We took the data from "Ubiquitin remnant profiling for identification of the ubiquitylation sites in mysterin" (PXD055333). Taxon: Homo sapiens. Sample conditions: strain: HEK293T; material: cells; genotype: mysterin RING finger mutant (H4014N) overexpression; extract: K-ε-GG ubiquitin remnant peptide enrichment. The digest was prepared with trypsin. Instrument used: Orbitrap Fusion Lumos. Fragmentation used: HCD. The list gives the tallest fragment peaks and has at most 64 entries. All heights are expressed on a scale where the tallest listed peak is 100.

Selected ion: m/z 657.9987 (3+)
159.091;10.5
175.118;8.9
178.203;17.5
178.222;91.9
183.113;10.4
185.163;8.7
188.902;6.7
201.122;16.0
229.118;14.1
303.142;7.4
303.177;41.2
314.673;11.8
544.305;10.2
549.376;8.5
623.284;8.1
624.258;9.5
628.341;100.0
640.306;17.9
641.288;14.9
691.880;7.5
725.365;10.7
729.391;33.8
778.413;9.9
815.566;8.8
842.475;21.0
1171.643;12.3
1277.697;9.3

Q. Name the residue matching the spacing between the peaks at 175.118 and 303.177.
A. For a gap of 128.059, the match is glutamine (Q), with residue mass 128.059.

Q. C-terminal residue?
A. Residue: arginine (R).

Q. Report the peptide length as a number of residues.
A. Residues: 15.

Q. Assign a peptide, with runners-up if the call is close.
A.
1. IDFFDYSK(gg)LTPLDQR [very strong, 99%]

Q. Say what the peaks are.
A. 175.118 y1, 201.122 a2, 229.118 b2, 303.177 y2, 314.673 y5 2+, 544.305 internal-SK(gg)LT, 628.341 y5, 725.365 y11 2+, 729.391 y6, 842.475 y7, 1171.643 y9

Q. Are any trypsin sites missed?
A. The peptide contains none.

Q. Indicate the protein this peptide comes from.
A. E3 ubiquitin-protein ligase RNF216 (RNF216, Q9NWF9), residues 355 to 369.